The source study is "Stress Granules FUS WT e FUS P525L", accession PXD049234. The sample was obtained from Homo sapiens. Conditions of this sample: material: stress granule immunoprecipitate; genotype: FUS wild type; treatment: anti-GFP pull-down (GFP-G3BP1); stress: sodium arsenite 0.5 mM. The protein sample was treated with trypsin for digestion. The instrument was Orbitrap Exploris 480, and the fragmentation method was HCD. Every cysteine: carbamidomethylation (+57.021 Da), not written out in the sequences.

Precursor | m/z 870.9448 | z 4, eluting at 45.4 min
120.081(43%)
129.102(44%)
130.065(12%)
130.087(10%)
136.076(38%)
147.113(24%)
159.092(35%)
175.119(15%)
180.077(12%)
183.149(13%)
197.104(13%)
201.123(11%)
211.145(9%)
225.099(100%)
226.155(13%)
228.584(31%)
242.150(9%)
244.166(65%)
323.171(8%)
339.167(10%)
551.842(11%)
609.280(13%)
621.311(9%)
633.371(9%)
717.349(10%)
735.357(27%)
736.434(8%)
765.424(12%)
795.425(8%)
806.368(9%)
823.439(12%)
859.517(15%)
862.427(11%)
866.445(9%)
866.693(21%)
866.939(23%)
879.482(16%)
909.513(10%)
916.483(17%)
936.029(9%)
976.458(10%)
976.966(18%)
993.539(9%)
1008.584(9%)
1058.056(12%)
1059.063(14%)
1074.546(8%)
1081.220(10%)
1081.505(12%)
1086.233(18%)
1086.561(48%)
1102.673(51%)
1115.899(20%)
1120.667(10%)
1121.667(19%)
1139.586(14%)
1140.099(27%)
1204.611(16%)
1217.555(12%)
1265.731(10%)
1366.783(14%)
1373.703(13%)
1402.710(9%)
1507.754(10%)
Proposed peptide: HSPLWNPNKEYEDLLDYTYPLRPGPQLPK
How sure: 0.99
Formula: C162H238N40O46 | Calculated mass: 3479.7514 Da | Mass error: -0.4 ppm | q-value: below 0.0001 | Taxon: Homo sapiens | Neutral mass: 3479.750 Da | Order not shown by the fragments: H1-S2, P3-W5, P7-K9, L15-D16, P20-R22, P23-L27
Peak annotations: 129.102 is y(1)-H2O, 130.087 is y(1)-NH3, 136.076 is Imm-Y, 147.113 is y(1), 159.092 is Imm-W, 183.149 is int PL-CO, 197.104 is a(2), 211.145 is int PL, 225.099 is b(2), 226.155 is y(2)-H2O, 242.150 is int QL, 244.166 is y(2), 551.842 is y(10)++, 621.311 is b(5), 633.371 is y(11)++, 717.349 is b(6)-H2O, 735.357 is b(6), 736.434 is y(7), 765.424 is y(13)++, 866.445 is precursor-H2O++++, 866.693 is precursor-NH3++++, 866.939 is precursor-NH3++++ iso1, 879.482 is y(15)++, 936.029 is y(16)++, 976.458 is b(16)++, 976.966 is b(16)++ iso1, 993.539 is y(17)++, 1058.056 is y(18)++, 1074.546 is b(9), 1086.233 is y(27)+++, 1086.561 is y(27)+++ iso1, 1102.673 is y(10), 1139.586 is y(19)++, 1265.731 is y(11), 1366.783 is y(12), 1373.703 is y(23)++